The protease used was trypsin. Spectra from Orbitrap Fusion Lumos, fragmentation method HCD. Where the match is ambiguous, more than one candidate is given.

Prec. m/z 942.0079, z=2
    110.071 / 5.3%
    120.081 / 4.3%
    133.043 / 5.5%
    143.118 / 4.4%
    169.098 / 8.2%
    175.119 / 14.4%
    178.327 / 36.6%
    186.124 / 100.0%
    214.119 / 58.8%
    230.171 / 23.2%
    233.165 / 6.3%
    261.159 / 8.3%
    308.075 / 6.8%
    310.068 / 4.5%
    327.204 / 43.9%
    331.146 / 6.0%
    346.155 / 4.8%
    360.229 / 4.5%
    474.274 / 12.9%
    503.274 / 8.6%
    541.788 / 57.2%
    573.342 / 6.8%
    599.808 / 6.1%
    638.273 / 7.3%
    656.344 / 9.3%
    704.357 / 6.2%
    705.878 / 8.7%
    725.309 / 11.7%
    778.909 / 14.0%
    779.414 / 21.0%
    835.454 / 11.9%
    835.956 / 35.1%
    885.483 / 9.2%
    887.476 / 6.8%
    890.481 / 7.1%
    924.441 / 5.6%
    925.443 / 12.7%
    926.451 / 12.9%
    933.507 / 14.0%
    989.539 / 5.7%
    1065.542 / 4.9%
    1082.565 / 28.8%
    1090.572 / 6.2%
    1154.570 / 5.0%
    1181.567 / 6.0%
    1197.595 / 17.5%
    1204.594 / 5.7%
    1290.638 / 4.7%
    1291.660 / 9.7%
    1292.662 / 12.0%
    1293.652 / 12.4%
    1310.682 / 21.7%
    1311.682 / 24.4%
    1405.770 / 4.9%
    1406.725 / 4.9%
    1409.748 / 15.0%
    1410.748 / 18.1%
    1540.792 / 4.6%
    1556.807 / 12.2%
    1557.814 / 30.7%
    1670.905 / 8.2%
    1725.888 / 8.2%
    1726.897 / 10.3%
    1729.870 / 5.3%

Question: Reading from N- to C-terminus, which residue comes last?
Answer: R, that is, arginine.

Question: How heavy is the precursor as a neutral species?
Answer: The m/z less the proton mass (1.00728), all multiplied by 2, is 1882.001 Da.

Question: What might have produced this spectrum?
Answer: NVIFVIDK(+229.16)SGSMMGR
Reliability: high, 99%

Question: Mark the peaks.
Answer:
mz,ion
175.119,y1+
638.273,y6+
725.309,y7+
1082.565,y8+
541.788,y8++
1197.595,y9+
1310.682,y10+
1409.748,y11+
1556.807,y12+
778.909,y12++
835.454,y13++
214.119,b2+
327.204,b3+
474.274,b4+
573.342,b5+
346.155,y3-NH3+
1065.542,y8-NH3+
1292.662,y10-H2O+
1293.652,y10-NH3+
186.124,a2+
233.165,int. IF-CO
261.159,int. IF
360.229,int. VIF
120.081,Imm-F
230.171,tag ion
779.414,y12++ 13C
1311.682,y10+ 13C
1410.748,y11+ 13C